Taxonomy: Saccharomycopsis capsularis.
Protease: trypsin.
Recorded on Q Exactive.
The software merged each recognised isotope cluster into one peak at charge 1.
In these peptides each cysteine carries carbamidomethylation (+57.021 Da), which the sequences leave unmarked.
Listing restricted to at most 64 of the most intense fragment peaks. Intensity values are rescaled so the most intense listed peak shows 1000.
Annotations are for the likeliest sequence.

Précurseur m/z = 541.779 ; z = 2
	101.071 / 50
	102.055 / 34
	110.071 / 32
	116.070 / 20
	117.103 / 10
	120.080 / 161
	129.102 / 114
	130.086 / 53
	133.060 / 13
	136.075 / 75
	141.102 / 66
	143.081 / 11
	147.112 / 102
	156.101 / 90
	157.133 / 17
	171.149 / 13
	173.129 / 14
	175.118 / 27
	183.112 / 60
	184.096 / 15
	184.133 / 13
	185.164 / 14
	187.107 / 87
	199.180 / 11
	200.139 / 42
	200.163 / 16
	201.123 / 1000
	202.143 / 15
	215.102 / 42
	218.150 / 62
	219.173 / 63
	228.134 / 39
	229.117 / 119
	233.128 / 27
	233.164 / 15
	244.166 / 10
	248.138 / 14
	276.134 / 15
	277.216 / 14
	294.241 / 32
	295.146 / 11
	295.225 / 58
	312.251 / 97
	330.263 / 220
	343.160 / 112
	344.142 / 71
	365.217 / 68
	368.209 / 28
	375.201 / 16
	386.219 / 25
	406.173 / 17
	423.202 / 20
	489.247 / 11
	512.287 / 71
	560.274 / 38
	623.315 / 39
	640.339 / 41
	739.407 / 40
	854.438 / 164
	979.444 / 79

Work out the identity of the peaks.
147.112: y1 +K; 218.150: y2 +A; 365.217: y3 +F; 512.287: y4 +F; 640.339: y5 +Q; 739.407: y6 +V; 854.438: y7 +D; 229.117: b2 +DI; 344.142: b3 +D; 129.102: y1-H2O; 130.086: y1-NH3; 200.139: y2-H2O; 248.138: y4-NH3^2; 623.315: y5-NH3; 201.123: a2; 187.107: internal DV-CO; 215.102: internal DV; 228.134: internal VQ; 276.134: internal QF; 295.146: internal FF; 343.160: internal DVQ; 375.201: internal VQF; 423.202: internal QFF; 101.071: imm. Q; 120.080: imm. F

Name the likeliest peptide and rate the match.
DIDVQFFAK (firm)

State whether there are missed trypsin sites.
No missed cleavages.

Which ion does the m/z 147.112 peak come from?
m/z 147.112 is identified as y1, representing the last residue (K), charge 1+.